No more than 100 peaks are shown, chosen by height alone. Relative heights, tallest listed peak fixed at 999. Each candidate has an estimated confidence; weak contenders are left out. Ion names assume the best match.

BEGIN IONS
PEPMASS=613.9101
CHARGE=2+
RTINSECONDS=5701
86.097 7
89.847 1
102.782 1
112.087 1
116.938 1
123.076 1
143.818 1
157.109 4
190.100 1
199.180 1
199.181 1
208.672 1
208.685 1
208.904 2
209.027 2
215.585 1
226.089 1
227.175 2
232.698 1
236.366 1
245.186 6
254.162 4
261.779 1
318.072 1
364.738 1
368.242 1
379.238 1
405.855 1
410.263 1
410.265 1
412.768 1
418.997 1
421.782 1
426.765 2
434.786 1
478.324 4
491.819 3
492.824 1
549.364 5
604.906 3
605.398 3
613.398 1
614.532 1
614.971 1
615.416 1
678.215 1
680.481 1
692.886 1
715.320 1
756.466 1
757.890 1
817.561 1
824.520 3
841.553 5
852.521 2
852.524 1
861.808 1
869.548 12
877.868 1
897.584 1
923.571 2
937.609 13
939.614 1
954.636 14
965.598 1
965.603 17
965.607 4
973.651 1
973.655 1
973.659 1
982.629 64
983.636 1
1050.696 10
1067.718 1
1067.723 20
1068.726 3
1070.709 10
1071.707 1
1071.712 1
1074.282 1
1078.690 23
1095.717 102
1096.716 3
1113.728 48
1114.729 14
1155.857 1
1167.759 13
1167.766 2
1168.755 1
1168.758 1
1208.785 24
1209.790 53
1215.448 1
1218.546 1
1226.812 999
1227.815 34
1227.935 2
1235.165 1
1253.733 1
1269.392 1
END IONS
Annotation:
  86.097 imm L/I
  112.087 imm R-NH3
  227.175 y2-H2O+
  245.186 y2+
  254.162 b2+
  410.263 b3+
  426.765 b7-NH3++
  491.819 b8++
  604.906 parent-H2O++
  605.398 parent-NH3++
  756.466 b6+
  817.561 y7+
  841.553 a7+
  852.521 b7-NH3+
  869.548 b7+
  954.636 a8+
  965.603 b8-NH3+
  973.655 y8+
  982.629 b8+
  983.636 b8+ 13C
  1067.718 a9+
  1070.709 y9+
  1071.707 y9+ 13C
  1071.712 y9+ 13C
  1078.690 b9-NH3+
  1095.717 b9+
  1096.716 b9+ 13C
  1226.812 parent+
  1227.815 parent+ 13C
Ranking:
1. RPRKAFLLLL (prob. 0.50)
2. LTLLAFPLLLL (prob. 0.40)
Precursor neutral mass: 1225.806 Da

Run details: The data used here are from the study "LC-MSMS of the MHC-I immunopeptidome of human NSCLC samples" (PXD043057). Sample from Homo sapiens. Recorded for this sample: material: lung tumor tissue; clinical group: non-small cell lung carcinoma; extract: MHC class I immunoprecipitation (W6/32), eluted peptides. A protease was not used on the sample before the peptides were measured. Instrument used: orbitrap.